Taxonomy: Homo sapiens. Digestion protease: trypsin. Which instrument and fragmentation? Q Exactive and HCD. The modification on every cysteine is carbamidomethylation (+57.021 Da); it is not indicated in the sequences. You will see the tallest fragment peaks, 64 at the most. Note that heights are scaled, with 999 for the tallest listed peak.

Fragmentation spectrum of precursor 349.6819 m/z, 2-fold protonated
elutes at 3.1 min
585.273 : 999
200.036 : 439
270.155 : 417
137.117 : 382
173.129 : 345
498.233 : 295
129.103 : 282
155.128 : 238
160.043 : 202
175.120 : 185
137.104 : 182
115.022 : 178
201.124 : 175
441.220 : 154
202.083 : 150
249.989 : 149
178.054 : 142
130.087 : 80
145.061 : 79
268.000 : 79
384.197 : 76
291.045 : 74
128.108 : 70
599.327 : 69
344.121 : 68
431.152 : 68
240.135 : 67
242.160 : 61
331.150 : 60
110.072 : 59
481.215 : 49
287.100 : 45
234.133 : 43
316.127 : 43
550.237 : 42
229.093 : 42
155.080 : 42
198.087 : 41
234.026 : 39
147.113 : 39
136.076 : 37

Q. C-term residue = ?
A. Lysine, K.

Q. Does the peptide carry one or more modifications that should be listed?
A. Yes, modified as follows: a heavy SILAC label on K7.

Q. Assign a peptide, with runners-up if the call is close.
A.
1) ISGGNDK[+8.0142]	high

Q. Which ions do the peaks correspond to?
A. 155.13 = y1, 270.16 = y2, 384.20 = y3, 441.22 = y4, 585.27 = y6, 201.12 = b2, 137.12 = y1-H2O, 481.22 = y5-NH3, 240.14 = b3-H2O, 173.13 = a2, 145.06 = int. SG, 202.08 = int. SGG, 229.09 = int. GGN, 287.10 = int. GND, 316.13 = int. SGGN, 344.12 = int. GGND

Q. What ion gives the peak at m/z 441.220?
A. m/z 441.220 corresponds to y4, i.e. the last 4 residues (GNDK), charge 1+.

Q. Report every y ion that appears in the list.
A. y1, y2, y3, y4 and y6.